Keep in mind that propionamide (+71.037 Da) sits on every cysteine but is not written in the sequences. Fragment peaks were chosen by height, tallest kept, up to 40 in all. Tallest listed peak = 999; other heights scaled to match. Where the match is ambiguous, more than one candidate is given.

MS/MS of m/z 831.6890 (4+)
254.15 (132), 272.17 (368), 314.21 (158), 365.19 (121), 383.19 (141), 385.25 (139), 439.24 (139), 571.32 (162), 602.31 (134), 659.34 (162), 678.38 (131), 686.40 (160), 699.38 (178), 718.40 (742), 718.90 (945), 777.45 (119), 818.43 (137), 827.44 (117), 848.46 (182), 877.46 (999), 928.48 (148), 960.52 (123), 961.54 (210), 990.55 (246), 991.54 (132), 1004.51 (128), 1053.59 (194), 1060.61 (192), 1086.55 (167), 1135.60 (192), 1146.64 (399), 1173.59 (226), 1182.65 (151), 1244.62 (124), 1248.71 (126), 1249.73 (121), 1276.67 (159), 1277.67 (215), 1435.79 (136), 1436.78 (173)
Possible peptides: {"TSVPPQEPVSIIVPIIYDMASGTTQQADIPR": "90%"}
Chemical formula: C147H239N37O48S | Calculated mass: 3322.7119 Da | Residues the ladder does not order: T1-I11, I12-M19, G22-T23, A27-D28, P30-R31
Marked peaks: 272.17 = y2; 385.25 = y3; 571.32 = y5; 699.38 = y6; 827.44 = y7; 928.48 = y8; 1086.55 = y10; 1173.59 = y11; 1244.62 = y12; 1135.60 = b11; 1004.51 = b10-H2O; 314.21 = int SII; 602.31 = int PIIYD

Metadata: The sample is from Homo sapiens. Proteins were subjected to digestion with trypsin. The mass spectrometer used was Q Exactive HF, with HCD as the fragmentation method.